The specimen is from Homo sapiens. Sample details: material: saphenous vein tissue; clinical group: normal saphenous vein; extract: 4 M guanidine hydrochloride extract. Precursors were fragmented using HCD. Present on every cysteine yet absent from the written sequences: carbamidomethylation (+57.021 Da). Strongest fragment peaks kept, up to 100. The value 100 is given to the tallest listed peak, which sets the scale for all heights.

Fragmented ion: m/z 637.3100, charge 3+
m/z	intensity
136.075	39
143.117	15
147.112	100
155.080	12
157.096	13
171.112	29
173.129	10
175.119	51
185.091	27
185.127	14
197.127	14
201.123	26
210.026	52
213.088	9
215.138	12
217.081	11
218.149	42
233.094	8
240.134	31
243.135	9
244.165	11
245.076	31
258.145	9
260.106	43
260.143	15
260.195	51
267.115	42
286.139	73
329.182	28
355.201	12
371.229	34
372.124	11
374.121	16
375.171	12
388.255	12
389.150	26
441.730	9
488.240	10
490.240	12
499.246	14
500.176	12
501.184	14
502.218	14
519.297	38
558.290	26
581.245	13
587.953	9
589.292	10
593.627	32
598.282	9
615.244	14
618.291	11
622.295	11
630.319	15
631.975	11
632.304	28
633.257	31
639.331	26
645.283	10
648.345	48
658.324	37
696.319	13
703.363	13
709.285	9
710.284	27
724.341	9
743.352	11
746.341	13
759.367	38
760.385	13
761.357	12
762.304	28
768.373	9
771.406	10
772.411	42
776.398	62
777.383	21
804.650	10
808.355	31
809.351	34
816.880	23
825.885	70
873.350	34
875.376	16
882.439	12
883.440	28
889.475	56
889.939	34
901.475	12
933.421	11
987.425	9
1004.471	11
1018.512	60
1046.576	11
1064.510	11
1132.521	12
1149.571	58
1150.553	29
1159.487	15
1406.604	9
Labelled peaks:
y1 +K	147.112
y2 +L	260.195
y3 +Q	388.255
y4 +M	519.297
y5 +E	648.345
y6 +Q	776.398
y7 +L	889.475
y8 +E	1018.512
y9 +M	1149.571
y10^2 +K	639.331
y12^2 +EE	768.373
y13^2 +D	825.885
y14^2 +K	889.939
y14^3	593.627
b2 +MK	260.143
b3 +D	375.171
b5 +EE	633.257
b6 +K	761.357
b11^2	696.319
y3-NH3	371.229
y5-H2O	630.319
y6-NH3	759.367
y9-NH3	1132.521
y13-H2O^2	816.880
b5-H2O	615.244
b6-H2O	743.352
b7-NH3	875.376
b8-H2O^2	502.218
internal DEE	374.121
internal QEM	389.150
Peptide: MKDEEKMELQEMQLK [0.50]; alternatively MKDEEKMEIQEMQLK [0.50]